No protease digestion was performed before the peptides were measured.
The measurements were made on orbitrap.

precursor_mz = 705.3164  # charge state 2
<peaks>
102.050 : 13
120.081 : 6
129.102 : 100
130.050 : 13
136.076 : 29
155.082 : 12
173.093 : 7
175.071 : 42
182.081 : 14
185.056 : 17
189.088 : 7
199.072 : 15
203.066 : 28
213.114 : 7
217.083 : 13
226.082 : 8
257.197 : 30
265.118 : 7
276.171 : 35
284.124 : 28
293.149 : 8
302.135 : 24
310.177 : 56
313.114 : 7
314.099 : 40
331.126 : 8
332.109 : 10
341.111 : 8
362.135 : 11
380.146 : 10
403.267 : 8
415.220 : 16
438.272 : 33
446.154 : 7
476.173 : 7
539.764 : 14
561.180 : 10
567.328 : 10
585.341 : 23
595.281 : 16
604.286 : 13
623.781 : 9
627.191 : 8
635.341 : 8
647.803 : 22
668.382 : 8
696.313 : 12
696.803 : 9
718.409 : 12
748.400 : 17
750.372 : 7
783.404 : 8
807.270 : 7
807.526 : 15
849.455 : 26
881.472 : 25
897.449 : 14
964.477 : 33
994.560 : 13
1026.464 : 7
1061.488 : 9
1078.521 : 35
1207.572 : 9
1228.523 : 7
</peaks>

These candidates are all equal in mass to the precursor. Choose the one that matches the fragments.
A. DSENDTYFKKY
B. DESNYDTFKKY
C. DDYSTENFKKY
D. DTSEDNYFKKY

Which one? A, DSENDTYFKKY. The b and y ion matches total 16 for A, 10 for B, 5 for C and 7 for D.

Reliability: 0.99
Matched peaks: 310.177 y2, 175.071 a2, 314.099 b3-H2O, 276.171 int FK, 1078.521 y8, 964.477 y7, 438.272 y3, 257.197 int KK, 136.076 Y immonium, 203.066 b2, 849.455 y6, 585.341 y4, 647.803 y10²⁺, 185.056 b2-H2O, 748.400 y5, 595.281 y9-H2O²⁺, 199.072 int SE-H2O, 539.764 y8²⁺, 182.081 y1, 604.286 y9²⁺, 217.083 int SE, 696.313 p-H2O²⁺, 362.135 int DTY-H2O, 380.146 int DTY, 567.328 y4-H2O, 561.180 b5, 332.109 b3, 696.803 p-NH3²⁺, 1061.488 y8-NH3, 1207.572 y9, 331.126 int SEN, 293.149 y2-NH3, 446.154 b4, 313.114 int SEN-H2O, 189.088 int SE-CO, 265.118 int TY, 120.081 F immonium